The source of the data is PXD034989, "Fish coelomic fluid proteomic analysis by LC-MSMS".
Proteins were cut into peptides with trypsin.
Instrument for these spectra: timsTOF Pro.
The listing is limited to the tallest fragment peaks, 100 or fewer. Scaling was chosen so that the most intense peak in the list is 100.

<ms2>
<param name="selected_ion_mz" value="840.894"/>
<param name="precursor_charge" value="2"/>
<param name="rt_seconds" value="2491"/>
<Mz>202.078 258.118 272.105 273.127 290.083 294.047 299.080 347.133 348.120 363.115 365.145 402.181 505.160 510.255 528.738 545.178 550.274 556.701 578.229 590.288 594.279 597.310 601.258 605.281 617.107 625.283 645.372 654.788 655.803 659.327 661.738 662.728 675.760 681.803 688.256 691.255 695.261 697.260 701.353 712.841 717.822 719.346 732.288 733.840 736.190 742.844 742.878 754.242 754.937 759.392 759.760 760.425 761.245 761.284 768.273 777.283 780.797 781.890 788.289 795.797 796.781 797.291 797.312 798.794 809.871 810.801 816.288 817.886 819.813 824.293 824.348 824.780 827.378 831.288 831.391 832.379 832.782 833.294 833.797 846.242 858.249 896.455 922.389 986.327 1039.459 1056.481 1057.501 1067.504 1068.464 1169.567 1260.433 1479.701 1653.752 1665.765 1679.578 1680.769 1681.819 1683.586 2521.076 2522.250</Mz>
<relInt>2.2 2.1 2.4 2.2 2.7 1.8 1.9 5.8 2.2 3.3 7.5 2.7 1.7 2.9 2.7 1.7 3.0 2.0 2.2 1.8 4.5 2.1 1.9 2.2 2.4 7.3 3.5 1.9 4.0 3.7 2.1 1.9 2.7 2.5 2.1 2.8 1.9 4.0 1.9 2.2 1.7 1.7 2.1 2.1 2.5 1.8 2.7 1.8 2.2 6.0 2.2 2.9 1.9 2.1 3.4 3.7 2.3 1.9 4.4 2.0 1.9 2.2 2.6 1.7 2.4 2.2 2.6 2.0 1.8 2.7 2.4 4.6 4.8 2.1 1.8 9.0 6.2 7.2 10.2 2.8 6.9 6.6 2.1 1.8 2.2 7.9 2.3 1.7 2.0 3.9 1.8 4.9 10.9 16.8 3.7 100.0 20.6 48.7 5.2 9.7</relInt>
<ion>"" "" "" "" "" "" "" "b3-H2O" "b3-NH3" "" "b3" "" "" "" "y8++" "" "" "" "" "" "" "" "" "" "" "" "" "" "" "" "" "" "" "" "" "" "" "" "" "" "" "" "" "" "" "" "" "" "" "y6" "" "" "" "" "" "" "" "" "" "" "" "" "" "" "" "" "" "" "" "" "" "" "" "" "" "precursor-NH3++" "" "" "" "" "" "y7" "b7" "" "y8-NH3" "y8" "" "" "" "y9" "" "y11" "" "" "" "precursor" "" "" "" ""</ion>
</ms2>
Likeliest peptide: NSYFIC[+57.0215]HDQEVIR
Reliability: probable, 90%
Other candidates: none
Chemical formula: C73H109N21O23S; Matched intensity: 32%; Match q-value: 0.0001